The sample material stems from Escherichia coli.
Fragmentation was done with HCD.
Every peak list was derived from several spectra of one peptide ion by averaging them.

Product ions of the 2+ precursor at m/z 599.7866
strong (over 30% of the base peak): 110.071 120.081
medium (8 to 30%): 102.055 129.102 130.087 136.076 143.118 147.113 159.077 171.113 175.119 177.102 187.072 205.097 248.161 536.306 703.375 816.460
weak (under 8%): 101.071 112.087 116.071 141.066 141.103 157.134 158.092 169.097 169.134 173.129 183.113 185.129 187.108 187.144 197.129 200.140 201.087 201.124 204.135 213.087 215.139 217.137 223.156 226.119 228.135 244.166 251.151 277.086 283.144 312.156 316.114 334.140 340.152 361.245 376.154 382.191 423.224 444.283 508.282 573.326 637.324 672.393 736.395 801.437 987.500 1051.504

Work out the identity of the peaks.
120.081 is immonium F, 205.097 is b2, 129.102 is y1-H2O, 147.113 is y1, 102.055 is immonium E, 177.102 is a2, 130.087 is y1-NH3, 248.161 is y2, 637.324 is y5, 987.500 is y9-CH4SO, 316.114 is int(GEE), 573.326 is y5-CH4SO, 444.283 is y4-CH4SO, 508.282 is y4, 672.393 is y6-CH4SO, 334.140 is b3, 361.245 is y3, 736.395 is y6, 376.154 is int(VEM[+15.9949]), 801.437 is y7-CH4SO, 1051.504 is y9

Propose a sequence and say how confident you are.
1) FGEEVEM[+15.9949]ITK - 0.99

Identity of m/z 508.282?
Ion y4 is the peak at m/z 508.282: the last 4 residues (MITK), charge 1+.

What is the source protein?
Chorismate synthase (aroC, P12008), residues 308 to 317.

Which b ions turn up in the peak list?
b2 and b3.